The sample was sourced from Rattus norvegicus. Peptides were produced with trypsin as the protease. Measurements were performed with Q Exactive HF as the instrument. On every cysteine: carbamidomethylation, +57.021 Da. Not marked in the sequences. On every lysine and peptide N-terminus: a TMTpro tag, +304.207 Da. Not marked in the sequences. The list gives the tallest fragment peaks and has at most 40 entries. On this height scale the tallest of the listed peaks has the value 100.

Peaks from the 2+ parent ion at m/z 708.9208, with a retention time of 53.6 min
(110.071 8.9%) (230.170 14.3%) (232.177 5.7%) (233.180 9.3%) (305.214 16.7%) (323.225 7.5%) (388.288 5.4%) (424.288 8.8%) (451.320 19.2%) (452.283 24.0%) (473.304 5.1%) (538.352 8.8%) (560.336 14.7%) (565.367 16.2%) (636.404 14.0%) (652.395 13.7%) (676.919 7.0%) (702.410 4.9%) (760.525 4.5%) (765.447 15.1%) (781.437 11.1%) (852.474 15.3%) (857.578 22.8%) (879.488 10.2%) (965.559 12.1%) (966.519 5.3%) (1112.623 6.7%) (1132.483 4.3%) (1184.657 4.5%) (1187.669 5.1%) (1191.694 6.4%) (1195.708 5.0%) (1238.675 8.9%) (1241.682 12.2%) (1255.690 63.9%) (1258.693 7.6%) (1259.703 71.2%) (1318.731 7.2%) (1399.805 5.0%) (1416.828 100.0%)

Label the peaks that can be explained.
305.214: tag ion | 424.288: a1 | 451.320: y1 | 452.283: b1 | 538.352: y2 | 565.367: b2 | 636.404: b3 | 652.395: y3 | 765.447: b4 | 781.437: y4 | 852.474: y5 | 879.488: b5 | 965.559: y6 | 966.519: b6 | 1416.828: prec

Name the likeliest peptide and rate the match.
FLAENSK
Certainty: 99%
Competing matches: -